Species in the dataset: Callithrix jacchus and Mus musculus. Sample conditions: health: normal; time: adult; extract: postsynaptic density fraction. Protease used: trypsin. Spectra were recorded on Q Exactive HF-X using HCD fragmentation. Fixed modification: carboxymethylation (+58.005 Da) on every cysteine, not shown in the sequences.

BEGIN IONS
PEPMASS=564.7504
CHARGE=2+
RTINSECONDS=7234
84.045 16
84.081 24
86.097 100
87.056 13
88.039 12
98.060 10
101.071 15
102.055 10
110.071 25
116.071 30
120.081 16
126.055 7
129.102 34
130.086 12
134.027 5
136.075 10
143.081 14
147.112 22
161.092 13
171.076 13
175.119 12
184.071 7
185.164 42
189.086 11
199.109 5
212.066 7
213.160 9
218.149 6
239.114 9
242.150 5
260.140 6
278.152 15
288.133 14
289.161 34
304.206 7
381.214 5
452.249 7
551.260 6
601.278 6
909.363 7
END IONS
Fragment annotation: [(147.112, "y1"), (218.149, "y2"), (381.214, "y3"), (452.249, "y4"), (129.102, "y1-H2O"), (130.086, "y1-NH3"), (212.066, "b2-NH3"), (87.056, "a1"), (84.045, "immonium E-H2O"), (84.081, "immonium K-NH3"), (88.039, "immonium D"), (102.055, "immonium E"), (120.081, "immonium F"), (136.075, "immonium Y")]
Peptide: NNGDFEAYAK, high, 90%
Modifications: none
Molecular formula: C49H69N13O18
Matched intensity: 31%
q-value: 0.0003
Precursor neutral mass: 1127.486 Da
Order not fixed by the main ion series: N1-E6